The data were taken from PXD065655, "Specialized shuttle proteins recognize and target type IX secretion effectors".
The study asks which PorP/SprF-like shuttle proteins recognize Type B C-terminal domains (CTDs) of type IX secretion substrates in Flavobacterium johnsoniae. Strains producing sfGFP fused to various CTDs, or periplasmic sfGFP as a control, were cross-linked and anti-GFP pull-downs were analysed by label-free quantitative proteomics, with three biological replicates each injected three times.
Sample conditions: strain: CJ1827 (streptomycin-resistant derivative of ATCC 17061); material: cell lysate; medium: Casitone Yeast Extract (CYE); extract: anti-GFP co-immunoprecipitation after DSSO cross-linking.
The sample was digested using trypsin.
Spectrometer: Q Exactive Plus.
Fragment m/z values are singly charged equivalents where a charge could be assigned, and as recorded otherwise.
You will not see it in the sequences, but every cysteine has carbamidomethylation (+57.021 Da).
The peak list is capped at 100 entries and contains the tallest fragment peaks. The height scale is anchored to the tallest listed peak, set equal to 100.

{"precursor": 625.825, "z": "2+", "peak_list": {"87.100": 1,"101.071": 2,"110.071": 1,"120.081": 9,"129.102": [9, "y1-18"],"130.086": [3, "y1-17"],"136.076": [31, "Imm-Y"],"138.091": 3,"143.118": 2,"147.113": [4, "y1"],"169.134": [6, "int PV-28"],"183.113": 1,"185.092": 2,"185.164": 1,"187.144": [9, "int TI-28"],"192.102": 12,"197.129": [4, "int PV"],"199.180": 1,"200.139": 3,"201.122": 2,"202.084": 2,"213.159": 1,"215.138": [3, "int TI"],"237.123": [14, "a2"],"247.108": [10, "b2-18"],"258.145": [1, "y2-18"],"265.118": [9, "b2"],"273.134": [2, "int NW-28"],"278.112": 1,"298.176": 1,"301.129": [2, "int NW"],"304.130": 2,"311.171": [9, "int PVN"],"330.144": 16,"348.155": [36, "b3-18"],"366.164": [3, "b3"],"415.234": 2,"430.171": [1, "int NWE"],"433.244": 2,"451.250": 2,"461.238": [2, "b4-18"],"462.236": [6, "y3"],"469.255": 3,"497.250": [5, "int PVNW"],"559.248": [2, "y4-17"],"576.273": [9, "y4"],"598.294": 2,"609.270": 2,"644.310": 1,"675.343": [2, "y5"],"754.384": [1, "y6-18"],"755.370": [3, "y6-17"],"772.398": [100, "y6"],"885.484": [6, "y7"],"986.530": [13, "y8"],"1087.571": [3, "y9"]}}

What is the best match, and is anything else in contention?
YTTIPVNWEK
P(correct): 99%

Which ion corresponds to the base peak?
Assignment for m/z 772.398: y6, i.e. the last 6 residues (PVNWEK), charge 1+.